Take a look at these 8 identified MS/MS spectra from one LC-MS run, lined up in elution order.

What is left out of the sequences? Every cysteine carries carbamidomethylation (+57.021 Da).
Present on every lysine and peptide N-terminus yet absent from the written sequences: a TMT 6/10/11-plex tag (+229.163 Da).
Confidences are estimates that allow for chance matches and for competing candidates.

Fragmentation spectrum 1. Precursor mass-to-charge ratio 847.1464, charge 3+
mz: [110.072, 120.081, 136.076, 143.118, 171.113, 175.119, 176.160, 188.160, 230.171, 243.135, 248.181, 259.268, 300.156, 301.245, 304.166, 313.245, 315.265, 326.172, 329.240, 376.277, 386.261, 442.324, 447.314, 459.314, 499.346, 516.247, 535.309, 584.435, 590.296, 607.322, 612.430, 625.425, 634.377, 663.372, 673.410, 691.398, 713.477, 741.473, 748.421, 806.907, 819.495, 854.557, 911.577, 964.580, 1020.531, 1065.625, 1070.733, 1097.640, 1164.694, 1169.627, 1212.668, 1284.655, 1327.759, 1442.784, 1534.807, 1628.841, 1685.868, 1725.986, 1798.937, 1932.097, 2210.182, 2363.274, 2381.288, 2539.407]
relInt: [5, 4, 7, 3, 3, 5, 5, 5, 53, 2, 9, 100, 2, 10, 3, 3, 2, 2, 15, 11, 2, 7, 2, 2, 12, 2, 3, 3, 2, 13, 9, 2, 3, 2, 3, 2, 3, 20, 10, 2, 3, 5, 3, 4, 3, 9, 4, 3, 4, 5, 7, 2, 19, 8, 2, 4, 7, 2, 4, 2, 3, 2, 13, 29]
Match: VIGLEIGADDYVTKPFSTR
ID confidence: 0.99
Next best: none close
Protein match: Transcriptional regulatory protein WalR (walR, P37478)
Residues: 89-107
Precursor neutral mass: 2538.417 Da
Order taken from the database: A8-D9, P15-T18
Matched peaks: 120.081 is F immonium, 136.076 is Y immonium, 175.119 is y1, 230.171 is tag ion, 300.156 is internal GLE, 301.245 is a1, 304.166 is y5^2+, 329.240 is b1, 442.324 is b2, 499.346 is b3, 584.435 is a4, 590.296 is y5-17, 607.322 is y5, 612.430 is b4, 713.477 is a5, 741.473 is b5, 854.557 is b6, 911.577 is b7, 964.580 is y6, 1065.625 is y7, 1097.640 is b9, 1164.694 is y8, 1212.668 is b10, 1327.759 is y9, 1442.784 is y10, 1628.841 is y12, 1685.868 is y13, 2539.407 is prec

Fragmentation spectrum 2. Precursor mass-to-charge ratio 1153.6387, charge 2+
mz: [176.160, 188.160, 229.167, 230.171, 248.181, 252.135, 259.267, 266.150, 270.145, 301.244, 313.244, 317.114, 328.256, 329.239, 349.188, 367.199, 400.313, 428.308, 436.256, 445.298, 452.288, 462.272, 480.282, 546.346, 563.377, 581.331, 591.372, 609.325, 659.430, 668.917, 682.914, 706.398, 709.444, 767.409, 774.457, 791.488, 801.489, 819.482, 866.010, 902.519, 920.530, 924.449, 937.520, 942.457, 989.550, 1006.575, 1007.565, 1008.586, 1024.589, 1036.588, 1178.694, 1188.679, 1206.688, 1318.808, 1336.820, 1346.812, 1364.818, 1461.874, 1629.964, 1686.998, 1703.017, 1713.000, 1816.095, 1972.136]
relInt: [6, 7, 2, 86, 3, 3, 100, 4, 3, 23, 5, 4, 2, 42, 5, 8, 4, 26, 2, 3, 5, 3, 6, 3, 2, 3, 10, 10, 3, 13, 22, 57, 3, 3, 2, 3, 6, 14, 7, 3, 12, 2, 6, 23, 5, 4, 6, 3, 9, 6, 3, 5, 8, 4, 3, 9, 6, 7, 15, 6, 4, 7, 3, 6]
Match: VVYDITSKPPATIEWE
ID confidence: 0.99
Next best: none close
Protein match: GMP synthase [glutamine-hydrolyzing] (guaA, P29727)
Residues: 498-513
Precursor neutral mass: 2305.263 Da
Order taken from the database: P10-A11, I13-E16
Matched peaks: 230.171 is tag ion, 252.135 is internal PAT-18, 266.150 is internal PPA, 270.145 is internal PAT, 301.244 is a1, 329.239 is b1, 367.199 is internal PPAT, 400.313 is a2, 428.308 is b2, 445.298 is internal SK, 480.282 is internal PPATI, 546.346 is internal TSK, 563.377 is a3, 591.372 is b3, 609.325 is internal PPATIE, 659.430 is internal ITSK, 682.914 is b8^2+, 706.398 is b4, 791.488 is a5, 819.482 is b5, 866.010 is b12^2+, 902.519 is b6-18, 920.530 is b6, 924.449 is y8-18, 942.457 is y8, 989.550 is b7-18, 1007.565 is b7, 1336.820 is a8, 1346.812 is b8-18, 1364.818 is b8, 1461.874 is b9, 1629.964 is b11, 1713.000 is b12-18

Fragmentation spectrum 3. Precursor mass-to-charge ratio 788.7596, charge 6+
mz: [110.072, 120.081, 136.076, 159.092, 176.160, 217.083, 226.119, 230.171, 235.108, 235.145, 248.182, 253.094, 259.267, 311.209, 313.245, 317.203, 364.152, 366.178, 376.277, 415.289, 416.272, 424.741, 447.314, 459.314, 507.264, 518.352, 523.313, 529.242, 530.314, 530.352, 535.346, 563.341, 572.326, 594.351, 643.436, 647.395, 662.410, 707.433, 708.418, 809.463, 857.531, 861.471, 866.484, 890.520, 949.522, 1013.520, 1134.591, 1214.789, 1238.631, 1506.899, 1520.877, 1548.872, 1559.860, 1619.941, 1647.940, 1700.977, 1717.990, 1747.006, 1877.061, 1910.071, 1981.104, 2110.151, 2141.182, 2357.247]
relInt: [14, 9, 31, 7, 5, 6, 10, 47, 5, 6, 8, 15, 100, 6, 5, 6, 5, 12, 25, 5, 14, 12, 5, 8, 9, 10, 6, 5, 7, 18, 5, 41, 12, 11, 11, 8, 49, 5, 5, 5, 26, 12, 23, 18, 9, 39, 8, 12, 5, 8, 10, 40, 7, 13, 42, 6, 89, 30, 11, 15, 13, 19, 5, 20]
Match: SVFVLDENGKVVYAEYVSEATNHPNYEKPIEAAK
ID confidence: 0.90
Next best: none close
Protein match: Thiol peroxidase (tpx, P80864)
Residues: 130-163
Precursor neutral mass: 4726.514 Da
Order taken from the database: L5-D6, E7-V17, S18-E19, A20-H23, P24-N25, Y26-E27, P29-I30
Matched peaks: 110.072 is H immonium, 120.081 is F immonium, 136.076 is Y immonium, 230.171 is tag ion, 317.203 is b1, 364.152 is internal YAE, 376.277 is y1, 416.272 is b2, 447.314 is y2, 518.352 is y3, 535.346 is a3, 563.341 is b3, 647.395 is y4, 662.410 is b4, 857.531 is y6, 861.471 is internal PNYEK, 890.520 is b6, 1214.789 is y7, 1506.899 is y9, 1700.977 is y11-17, 1717.990 is y11, 2141.182 is y15, 2357.247 is y17

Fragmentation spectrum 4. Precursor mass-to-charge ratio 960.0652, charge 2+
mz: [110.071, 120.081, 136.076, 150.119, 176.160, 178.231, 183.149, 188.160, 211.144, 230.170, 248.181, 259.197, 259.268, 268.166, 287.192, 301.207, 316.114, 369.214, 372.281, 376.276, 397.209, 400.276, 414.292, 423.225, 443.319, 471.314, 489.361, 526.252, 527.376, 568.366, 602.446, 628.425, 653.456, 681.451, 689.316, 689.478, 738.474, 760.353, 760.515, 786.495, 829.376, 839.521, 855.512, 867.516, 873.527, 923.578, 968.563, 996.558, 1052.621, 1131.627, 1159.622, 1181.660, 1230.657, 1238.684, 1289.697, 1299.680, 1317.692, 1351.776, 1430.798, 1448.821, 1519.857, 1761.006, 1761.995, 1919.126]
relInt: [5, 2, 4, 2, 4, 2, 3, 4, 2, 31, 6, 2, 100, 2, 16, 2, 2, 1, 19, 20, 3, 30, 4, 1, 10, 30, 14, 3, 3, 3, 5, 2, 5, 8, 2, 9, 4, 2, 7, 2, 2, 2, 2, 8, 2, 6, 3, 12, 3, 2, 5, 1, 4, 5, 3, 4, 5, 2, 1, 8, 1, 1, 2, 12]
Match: GLAPLGEEYASILK
ID confidence: 0.99
Next best: none close
Protein match: Oligopeptidase PepF (pepF, O31605)
Residues: 395-408
Precursor neutral mass: 1918.116 Da
Order taken from the database: none
Matched peaks: 136.076 is Y immonium, 183.149 is internal PL-28, 211.144 is internal PL, 230.170 is tag ion, 259.197 is a1, 268.166 is internal PLG, 287.192 is b1, 316.114 is internal GEE, 372.281 is a2, 376.276 is y1, 397.209 is internal PLGE, 400.276 is b2, 443.319 is a3, 471.314 is b3, 489.361 is y2, 526.252 is internal PLGEE, 568.366 is b4, 602.446 is y3, 653.456 is a5, 681.451 is b5, 689.316 is internal PLGEEY, 689.478 is y4, 738.474 is b6, 760.515 is y5, 839.521 is a7, 867.516 is b7, 923.578 is y6, 968.563 is a8, 996.558 is b8, 1052.621 is y7, 1131.627 is a9, 1159.622 is b9, 1181.660 is y8, 1230.657 is b10, 1238.684 is y9, 1289.697 is a11, 1299.680 is b11-18, 1317.692 is b11, 1351.776 is y10, 1448.821 is y11, 1519.857 is y12, 1919.126 is prec

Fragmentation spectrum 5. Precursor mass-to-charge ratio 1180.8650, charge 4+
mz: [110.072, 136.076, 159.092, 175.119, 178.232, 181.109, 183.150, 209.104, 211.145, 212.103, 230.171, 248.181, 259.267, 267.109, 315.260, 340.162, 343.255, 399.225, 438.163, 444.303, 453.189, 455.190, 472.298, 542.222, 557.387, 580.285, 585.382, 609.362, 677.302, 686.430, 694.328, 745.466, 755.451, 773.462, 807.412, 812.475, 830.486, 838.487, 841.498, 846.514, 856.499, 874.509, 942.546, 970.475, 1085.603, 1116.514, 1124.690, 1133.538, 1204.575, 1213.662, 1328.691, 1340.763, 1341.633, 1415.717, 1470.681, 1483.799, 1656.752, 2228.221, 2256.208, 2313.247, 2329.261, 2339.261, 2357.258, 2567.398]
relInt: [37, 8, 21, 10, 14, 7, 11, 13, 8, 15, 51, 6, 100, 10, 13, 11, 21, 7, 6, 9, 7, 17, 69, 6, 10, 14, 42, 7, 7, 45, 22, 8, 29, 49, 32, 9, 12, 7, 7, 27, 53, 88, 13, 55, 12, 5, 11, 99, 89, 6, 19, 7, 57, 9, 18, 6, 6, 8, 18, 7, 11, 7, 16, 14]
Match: LEITSTPNQDSPLSEGKTPILGLDVWEHAYYLNYQNR
ID confidence: 0.99
Next best: none close
Protein match: Superoxide dismutase [Mn] (sodA, P54375)
Residues: 141-177
Precursor neutral mass: 4719.431 Da
Order taken from the database: P7-N8, P12-K17, P19-I20, L21-V25, Y34-N36
Matched peaks: 110.072 is H immonium, 136.076 is Y immonium, 159.092 is W immonium, 175.119 is y1, 181.109 is internal HA-28, 183.150 is internal PL-28, 209.104 is internal HA, 211.145 is internal PL, 212.103 is internal PN, 230.171 is tag ion, 267.109 is internal EH, 315.260 is a1, 340.162 is internal PNQ, 343.255 is b1, 399.225 is internal LGLD, 444.303 is a2, 453.189 is internal WEH, 455.190 is internal PNQD, 472.298 is b2, 542.222 is internal PNQDS, 557.387 is a3, 580.285 is y4, 585.382 is b3, 609.362 is internal PILGLD, 677.302 is y5-17, 686.430 is b4, 694.328 is y5, 745.466 is a5, 755.451 is b5-18, 773.462 is b5, 807.412 is y6, 841.498 is internal PLSEGK, 846.514 is a6, 856.499 is b6-18, 874.509 is b6, 970.475 is y7, 1085.603 is b8, 1116.514 is y8-17, 1133.538 is y8, 1204.575 is y9, 1213.662 is b9, 1328.691 is b10, 1341.633 is y10, 1415.717 is b11, 1470.681 is y11, 1656.752 is y12, 2228.221 is a17, 2256.208 is b17, 2329.261 is a18, 2339.261 is b18-18, 2357.258 is b18, 2567.398 is b20

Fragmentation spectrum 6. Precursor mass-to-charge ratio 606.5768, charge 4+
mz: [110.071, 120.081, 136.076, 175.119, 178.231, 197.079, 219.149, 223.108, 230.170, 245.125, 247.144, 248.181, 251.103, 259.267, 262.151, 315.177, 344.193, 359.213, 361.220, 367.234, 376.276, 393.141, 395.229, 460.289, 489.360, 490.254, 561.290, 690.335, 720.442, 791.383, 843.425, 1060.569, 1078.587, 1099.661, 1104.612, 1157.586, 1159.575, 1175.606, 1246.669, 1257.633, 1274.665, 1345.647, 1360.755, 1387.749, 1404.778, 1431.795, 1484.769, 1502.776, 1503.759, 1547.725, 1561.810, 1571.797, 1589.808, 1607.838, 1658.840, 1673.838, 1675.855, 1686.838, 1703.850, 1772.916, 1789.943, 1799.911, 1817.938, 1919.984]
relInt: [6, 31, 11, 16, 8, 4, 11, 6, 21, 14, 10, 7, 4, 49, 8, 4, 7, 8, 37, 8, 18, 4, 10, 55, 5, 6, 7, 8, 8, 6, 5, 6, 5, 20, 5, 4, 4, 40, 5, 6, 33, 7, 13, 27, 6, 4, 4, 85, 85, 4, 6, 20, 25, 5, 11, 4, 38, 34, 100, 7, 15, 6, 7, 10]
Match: EMAETLRDVIDSNIFVVSR
ID confidence: 0.99
Next best: none close
Protein match: Global transcriptional regulator CodY (codY, P39779)
Residues: 26-44
Precursor neutral mass: 2422.278 Da
Order taken from the database: L6-R7, I14-F15
Matched peaks: 120.081 is F immonium, 175.119 is y1, 219.149 is internal FV-28, 230.170 is tag ion, 245.125 is y2-17, 247.144 is internal FV, 262.151 is y2, 344.193 is y3-17, 359.213 is b1, 361.220 is y3, 460.289 is y4, 490.254 is b2, 561.290 is b3, 690.335 is b4, 720.442 is y6, 791.383 is b5, 843.425 is b13-18^2+, 1060.569 is b7, 1157.586 is b8-18, 1175.606 is b8, 1246.669 is a9, 1257.633 is b9-17, 1274.665 is b9, 1387.749 is b10, 1484.769 is b11-18, 1502.776 is b11, 1561.810 is a12, 1571.797 is b12-18, 1589.808 is b12, 1675.855 is a13, 1686.838 is b13-17, 1703.850 is b13, 1799.911 is b14-17

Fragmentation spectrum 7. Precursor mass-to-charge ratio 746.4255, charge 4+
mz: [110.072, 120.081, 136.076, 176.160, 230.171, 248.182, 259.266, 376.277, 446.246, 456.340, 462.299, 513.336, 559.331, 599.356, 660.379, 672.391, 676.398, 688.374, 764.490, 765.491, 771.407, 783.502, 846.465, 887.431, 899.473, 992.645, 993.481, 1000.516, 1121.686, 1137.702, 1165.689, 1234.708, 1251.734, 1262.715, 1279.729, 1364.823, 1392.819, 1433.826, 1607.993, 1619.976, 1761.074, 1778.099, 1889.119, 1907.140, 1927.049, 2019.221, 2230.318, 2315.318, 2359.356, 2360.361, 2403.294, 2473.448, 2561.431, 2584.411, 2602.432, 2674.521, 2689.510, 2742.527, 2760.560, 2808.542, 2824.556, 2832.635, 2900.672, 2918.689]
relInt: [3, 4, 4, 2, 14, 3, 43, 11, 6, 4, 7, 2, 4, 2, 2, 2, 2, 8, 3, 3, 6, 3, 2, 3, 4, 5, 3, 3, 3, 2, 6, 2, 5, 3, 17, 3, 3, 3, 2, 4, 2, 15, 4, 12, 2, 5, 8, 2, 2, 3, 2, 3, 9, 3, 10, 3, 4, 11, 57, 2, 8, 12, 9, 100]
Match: TDLEM(+15.99)QIEGLKEELAYLRK
ID confidence: 0.90
Next best: none close
Protein match: Keratin, type I cytoskeletal 16 (KRT16, P08779)
Residues: 235-253
Precursor neutral mass: 2981.673 Da
Order taken from the database: T1-D2, M5-I7, G9-L10, K11-E12, L14-R18
Matched peaks: 136.076 is Y immonium, 230.171 is tag ion, 376.277 is y1, 446.246 is b2, 559.331 is b3, 660.379 is a4, 688.374 is b4, 771.407 is b5-64, 899.473 is b6-64, 992.645 is y6, 1121.686 is y7, 1607.993 is y9, 1761.074 is y11-17, 1778.099 is y11, 1889.119 is y12-18, 1907.140 is y12, 1927.049 is b13-64, 2360.361 is y16-64, 2473.448 is y17-64

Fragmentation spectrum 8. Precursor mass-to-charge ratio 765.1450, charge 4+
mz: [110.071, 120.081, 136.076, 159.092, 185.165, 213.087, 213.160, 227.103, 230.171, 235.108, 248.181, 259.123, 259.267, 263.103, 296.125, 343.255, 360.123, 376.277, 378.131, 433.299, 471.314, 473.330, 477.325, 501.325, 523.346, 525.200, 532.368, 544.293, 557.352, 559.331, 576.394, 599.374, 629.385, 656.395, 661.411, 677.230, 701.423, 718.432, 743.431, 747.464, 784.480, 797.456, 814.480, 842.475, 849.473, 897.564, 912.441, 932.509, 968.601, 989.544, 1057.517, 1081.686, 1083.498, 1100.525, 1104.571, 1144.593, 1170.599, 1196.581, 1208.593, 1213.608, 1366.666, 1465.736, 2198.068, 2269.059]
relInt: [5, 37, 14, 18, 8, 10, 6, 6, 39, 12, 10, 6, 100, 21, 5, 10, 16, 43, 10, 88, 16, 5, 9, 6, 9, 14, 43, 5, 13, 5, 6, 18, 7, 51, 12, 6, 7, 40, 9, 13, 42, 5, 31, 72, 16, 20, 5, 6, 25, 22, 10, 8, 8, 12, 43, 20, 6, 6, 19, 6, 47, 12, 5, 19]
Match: IQQGWFDFDVIVATPDM(+15.99)MGEVGK
ID confidence: 0.98
Next best: none close
Protein match: Large ribosomal subunit protein uL1 (rplA, Q06797)
Residues: 104-126
Precursor neutral mass: 3056.551 Da
Order taken from the database: F8-D9, I11-T14, P15-M17
Matched peaks: 120.081 is F immonium, 159.092 is W immonium, 185.165 is internal VI-28, 213.087 is internal PD, 213.160 is internal VI, 230.171 is tag ion, 235.108 is internal FD-28, 263.103 is internal FD, 343.255 is b1, 360.123 is internal PDM(+15.99), 376.277 is y1, 378.131 is internal DFD, 433.299 is y2, 471.314 is b2, 525.200 is internal FDFD, 532.368 is y3, 599.374 is b3, 656.395 is b4, 661.411 is y4, 677.230 is internal PDM(+15.99)MGE, 718.432 is y5, 814.480 is a5, 842.475 is b5, 849.473 is y6, 932.509 is y7-64, 989.544 is b6, 1104.571 is b7, 1144.593 is y9-64, 1208.593 is y9, 1366.666 is b9, 1465.736 is b10, 2198.068 is y18-18

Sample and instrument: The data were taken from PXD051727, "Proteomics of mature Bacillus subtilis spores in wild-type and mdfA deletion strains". The sample under study is from Bacillus subtilis PY79. Conditions of this sample: strain: PY79; material: mature spores; extract: high pH reversed-phase peptide fraction; fraction: 5. Digestion: trypsin. Run on Orbitrap Fusion.